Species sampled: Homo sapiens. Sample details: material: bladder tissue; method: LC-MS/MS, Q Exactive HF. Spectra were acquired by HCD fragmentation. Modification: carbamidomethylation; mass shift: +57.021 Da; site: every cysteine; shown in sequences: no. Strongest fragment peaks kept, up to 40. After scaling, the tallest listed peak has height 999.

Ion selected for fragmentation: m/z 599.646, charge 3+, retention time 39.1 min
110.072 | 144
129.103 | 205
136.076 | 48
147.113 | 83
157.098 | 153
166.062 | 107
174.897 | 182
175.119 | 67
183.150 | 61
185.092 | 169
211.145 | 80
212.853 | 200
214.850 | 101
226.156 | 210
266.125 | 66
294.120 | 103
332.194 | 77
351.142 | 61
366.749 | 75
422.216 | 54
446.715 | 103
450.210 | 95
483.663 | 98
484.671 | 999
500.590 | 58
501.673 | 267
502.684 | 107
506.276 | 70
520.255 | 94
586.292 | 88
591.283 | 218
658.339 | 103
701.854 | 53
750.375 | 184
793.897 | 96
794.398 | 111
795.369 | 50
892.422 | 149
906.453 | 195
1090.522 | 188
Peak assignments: [(175.119, "y1 +R"), (506.276, "y4 +MTV"), (795.369, "y7 +SSD"), (892.422, "y8 +P"), (446.715, "y8++"), (1090.522, "y10 +PT"), (658.339, "y12++ +PK"), (701.854, "y13++ +S"), (750.375, "y14++ +P"), (500.590, "y14+++"), (793.897, "y15++ +S"), (211.145, "b2 +LP"), (183.150, "a2"), (794.398, "y15++ 13C")]
Best hit: LPSPSPKPTPSSDMTVR
Reliability: firm, 99%
Modified residues: none; Formula: C77H129N21O26S; Share of listed intensity explained: 25%; Bonds covered: 9 of 16; Observed mass: 1795.916 Da